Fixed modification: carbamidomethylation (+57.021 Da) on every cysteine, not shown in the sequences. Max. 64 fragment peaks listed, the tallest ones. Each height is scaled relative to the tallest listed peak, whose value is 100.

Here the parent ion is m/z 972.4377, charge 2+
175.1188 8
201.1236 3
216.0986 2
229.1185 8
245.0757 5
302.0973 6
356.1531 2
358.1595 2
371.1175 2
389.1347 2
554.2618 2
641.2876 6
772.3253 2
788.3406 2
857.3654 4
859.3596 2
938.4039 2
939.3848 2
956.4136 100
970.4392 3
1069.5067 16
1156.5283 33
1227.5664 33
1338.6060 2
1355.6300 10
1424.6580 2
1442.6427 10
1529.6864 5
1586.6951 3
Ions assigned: 175.12 y1 | 201.12 a2 | 216.10 int SQ | 229.12 b2 | 245.08 int DE | 302.10 int DEG | 358.16 b3 | 554.26 y4 | 641.29 y5 | 772.33 y6 | 788.34 b8 | 857.37 b9-H2O | 859.36 y7 | 938.40 y8-H2O | 939.38 y8-NH3 | 956.41 y8 | 970.44 b10-H2O | 1069.51 y9 | 1156.53 y10 | 1227.57 y11 | 1338.61 y12-NH3 | 1355.63 y12 | 1424.66 y13-H2O | 1442.64 y13 | 1529.69 y14 | 1586.70 y15
Best match: LDEGSSQASLPSMSSYER [99%]
Calculated monoisotopic mass: 1942.8578 Da
Share of listed intensity explained: 98%
Bond coverage: 14 of 17
Neutral mass: 1942.861 Da
Residues the ladder does not order: L1-D2, S15-E17

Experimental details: The biological source of the sample is Microbacterium sp. Sample conditions: strain: HG3. Protease: trypsin. These spectra were measured on Q Exactive HF.